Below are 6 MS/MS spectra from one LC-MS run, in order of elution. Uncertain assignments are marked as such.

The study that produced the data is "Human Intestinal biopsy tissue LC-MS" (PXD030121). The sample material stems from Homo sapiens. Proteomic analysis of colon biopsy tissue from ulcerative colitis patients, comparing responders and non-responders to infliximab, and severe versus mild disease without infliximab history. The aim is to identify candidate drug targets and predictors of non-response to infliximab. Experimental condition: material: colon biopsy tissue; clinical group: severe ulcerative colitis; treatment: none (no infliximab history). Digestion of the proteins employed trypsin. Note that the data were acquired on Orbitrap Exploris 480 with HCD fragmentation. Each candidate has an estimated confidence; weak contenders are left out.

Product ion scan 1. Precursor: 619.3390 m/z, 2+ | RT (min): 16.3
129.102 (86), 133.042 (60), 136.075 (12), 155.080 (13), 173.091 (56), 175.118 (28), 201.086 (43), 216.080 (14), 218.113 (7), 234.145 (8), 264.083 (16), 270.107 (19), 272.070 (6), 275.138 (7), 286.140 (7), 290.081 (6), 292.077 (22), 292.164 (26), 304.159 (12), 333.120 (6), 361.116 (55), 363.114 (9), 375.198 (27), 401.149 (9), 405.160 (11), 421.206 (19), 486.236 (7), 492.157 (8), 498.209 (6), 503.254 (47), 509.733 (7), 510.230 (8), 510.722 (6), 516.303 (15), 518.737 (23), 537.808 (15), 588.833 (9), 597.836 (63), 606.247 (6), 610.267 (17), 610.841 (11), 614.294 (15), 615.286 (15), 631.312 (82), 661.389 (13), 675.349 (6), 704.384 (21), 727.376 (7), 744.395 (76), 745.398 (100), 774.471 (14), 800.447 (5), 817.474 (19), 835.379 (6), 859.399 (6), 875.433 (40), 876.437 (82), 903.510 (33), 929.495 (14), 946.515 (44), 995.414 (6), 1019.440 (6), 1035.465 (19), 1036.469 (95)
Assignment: YKELGEK[Carbamyl]LSK
Assignment confidence: very low, 35%
Other candidates: anything else (medium, 65%)
Fragment matches: 129.102 y1-H2O | 136.075 immonium Y | 234.145 y2 | 275.138 b2-NH3 | 292.164 b2 | 421.206 b3 | 537.808 y9^2+ | 704.384 y6 | 800.447 y7-NH3 | 817.474 y7 | 929.495 y8-NH3 | 946.515 y8

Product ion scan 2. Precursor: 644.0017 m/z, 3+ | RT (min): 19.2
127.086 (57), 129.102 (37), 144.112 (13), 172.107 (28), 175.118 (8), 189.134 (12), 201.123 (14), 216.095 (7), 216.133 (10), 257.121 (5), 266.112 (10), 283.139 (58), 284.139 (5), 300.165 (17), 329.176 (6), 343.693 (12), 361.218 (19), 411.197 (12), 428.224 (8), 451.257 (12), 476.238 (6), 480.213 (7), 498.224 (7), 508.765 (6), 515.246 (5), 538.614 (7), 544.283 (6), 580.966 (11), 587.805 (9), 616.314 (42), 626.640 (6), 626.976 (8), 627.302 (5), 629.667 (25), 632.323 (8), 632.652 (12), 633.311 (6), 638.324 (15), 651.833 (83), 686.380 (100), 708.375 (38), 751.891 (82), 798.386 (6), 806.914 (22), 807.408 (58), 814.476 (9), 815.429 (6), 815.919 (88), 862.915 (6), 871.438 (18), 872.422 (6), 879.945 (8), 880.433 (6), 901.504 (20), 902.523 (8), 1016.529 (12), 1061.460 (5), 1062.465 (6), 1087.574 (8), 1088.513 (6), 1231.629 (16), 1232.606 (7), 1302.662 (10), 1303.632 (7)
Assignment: K[Carbamyl]QQSIAGSADSKPIDVSR
Assignment confidence: fairly high, 85%
Other candidates: anything else (very low, 15%)
Mods: carbamylation on K1 | Monoisotopic mass: 1928.9916 Da | Explained intensity: 75% | Residues the ladder does not order: P13-D15, V16-S17
Fragment matches: 144.112 a1 | 172.107 y3-H2O^2+ | 175.118 y1 | 201.123 int SI | 216.095 int QS | 216.133 int SK | 257.121 int QQ | 283.139 b2-NH3 | 300.165 b2 | 343.693 y6^2+ | 361.218 y3 | 411.197 b3-NH3 | 428.224 b3 | 451.257 y8^2+ | 498.224 b4-NH3 | 508.765 y9^2+ | 515.246 b10^2+ | 544.283 y10^2+ | 587.805 y11^2+ | 616.314 y12^2+ | 638.324 parent-NH3^3+ | 651.833 y13^2+ | 686.380 y6 | 708.375 y14^2+ | 751.891 y15^2+ | 806.914 y16-H2O^2+ | 807.408 y16-NH3^2+ | 814.476 y7 | 815.919 y16^2+ | 871.438 y17-NH3^2+ | 879.945 y17^2+ | 901.504 y8 | 1016.529 y9 | 1087.574 y10 | 1231.629 y12 | 1302.662 y13

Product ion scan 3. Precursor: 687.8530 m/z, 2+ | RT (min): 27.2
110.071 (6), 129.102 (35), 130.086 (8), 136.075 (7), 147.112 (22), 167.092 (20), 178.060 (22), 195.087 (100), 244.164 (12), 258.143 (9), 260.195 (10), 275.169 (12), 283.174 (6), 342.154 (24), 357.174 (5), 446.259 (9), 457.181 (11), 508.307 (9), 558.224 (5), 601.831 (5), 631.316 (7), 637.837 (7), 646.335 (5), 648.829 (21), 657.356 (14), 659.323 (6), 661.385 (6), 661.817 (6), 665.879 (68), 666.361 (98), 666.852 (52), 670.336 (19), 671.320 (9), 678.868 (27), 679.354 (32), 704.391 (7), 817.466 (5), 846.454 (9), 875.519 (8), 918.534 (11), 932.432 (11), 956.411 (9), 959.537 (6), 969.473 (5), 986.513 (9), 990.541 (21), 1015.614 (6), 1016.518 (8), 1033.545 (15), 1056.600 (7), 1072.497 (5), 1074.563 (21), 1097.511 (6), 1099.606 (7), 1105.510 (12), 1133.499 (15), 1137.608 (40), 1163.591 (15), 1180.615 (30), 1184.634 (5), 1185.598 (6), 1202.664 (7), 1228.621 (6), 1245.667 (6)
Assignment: GHFDTLSK[Carbamyl]GELK
Assignment confidence: fairly high, 90%
Other candidates: none
Mods: carbamylation on K8 | Monoisotopic mass: 1373.6939 Da | Explained intensity: 32% | Residues the ladder does not order: G1-H2, S7-K8, G9-E10
Fragment matches: 110.071 immonium H | 129.102 y1-H2O | 130.086 y1-NH3 | 147.112 y1 | 167.092 a2 | 195.087 b2 | 260.195 y2 | 342.154 b3 | 446.259 y4 | 457.181 b4 | 558.224 b5 | 704.391 y6 | 817.466 y7 | 1016.518 y9-NH3 | 1033.545 y9 | 1163.591 y10-NH3 | 1180.615 y10

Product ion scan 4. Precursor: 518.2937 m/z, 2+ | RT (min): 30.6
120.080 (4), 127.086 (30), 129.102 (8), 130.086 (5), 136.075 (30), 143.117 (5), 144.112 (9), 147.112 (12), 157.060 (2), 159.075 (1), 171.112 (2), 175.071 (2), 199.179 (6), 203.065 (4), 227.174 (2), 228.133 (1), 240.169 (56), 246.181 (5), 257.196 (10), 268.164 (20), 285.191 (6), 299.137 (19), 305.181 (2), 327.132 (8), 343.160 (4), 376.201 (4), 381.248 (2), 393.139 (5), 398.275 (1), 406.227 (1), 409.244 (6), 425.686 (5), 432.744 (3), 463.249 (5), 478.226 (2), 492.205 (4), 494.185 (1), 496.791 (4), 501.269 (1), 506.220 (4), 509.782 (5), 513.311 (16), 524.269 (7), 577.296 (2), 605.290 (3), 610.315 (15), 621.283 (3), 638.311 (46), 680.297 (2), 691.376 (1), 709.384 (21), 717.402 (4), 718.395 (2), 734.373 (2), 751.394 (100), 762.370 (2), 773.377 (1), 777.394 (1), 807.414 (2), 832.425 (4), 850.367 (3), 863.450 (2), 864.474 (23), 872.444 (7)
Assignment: K[Carbamyl]LINDYVK
Assignment confidence: fairly high, 85%
Other candidates: anything else (very low, 15%)
Mods: carbamylation on K1 | Monoisotopic mass: 1034.5760 Da | Explained intensity: 62% | Residues the ladder does not order: none
Fragment matches: 129.102 y1-H2O | 130.086 y1-NH3 | 136.075 immonium Y | 144.112 a1 | 147.112 y1 | 199.179 int LI-CO | 227.174 int LI | 228.133 int IN | 246.181 y2 | 257.196 a2 | 268.164 b2-NH3 | 285.191 b2 | 343.160 int IND | 376.201 y6^2+ | 381.248 b3-NH3 | 393.139 int NDY | 398.275 b3 | 409.244 y3 | 432.744 y7^2+ | 492.205 int NDYV | 506.220 int INDY | 509.782 parent-NH3^2+ | 524.269 y4 | 610.315 b5-NH3 | 621.283 y5-NH3 | 638.311 y5 | 734.373 y6-NH3 | 751.394 y6 | 773.377 b6-NH3 | 864.474 y7 | 872.444 b7-NH3

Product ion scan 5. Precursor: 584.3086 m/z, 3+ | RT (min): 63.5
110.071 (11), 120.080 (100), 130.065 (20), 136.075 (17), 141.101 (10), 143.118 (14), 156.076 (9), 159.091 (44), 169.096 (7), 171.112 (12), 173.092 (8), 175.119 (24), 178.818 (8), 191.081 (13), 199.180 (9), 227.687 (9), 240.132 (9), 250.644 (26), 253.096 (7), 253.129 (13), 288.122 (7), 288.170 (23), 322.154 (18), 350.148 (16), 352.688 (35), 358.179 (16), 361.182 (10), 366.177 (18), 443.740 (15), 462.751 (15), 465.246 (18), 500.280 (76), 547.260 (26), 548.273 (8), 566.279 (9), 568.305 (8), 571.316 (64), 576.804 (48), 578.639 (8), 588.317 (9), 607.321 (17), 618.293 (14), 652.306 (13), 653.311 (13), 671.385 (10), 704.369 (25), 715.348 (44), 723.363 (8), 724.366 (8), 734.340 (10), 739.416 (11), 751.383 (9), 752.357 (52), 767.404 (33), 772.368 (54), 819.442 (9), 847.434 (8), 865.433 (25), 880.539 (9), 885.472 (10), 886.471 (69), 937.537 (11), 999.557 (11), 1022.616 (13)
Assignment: IDHVTGEIFS[Dehydrated]VAPLDR
Assignment confidence: fairly high, 85%
Other candidates: anything else (very low, 15%)
Mods: dehydration on S10 | Monoisotopic mass: 1749.9050 Da | Explained intensity: 47% | Residues the ladder does not order: I1-H3, G6-E7, S10-V11, P13-D15
Fragment matches: 110.071 immonium H | 120.080 immonium F | 141.101 int S[Dehydrated]V-CO | 143.118 int VA-CO | 169.096 int S[Dehydrated]V | 171.112 int VA | 175.119 y1 | 240.132 int S[Dehydrated]VA | 250.644 y4^2+ | 366.177 b3 | 443.740 y8^2+ | 465.246 b4 | 500.280 y4 | 548.273 b5-H2O | 566.279 b5 | 571.316 y5 | 578.639 parent-NH3^3+ | 734.340 b7-H2O | 739.416 y7 | 752.357 b7 | 847.434 b8-H2O | 865.433 b8 | 886.471 y8 | 999.557 y9

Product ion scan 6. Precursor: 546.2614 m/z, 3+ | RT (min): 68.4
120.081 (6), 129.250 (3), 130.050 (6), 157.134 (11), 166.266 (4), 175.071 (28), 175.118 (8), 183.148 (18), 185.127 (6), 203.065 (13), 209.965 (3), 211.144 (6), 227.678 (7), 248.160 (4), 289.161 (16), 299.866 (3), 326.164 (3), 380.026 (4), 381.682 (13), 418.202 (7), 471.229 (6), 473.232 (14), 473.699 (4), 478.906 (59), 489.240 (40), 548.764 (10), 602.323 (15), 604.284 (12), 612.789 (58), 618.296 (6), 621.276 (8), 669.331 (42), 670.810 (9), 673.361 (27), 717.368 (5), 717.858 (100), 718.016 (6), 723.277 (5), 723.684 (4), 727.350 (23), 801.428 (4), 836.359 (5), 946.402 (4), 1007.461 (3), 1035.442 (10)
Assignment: unknown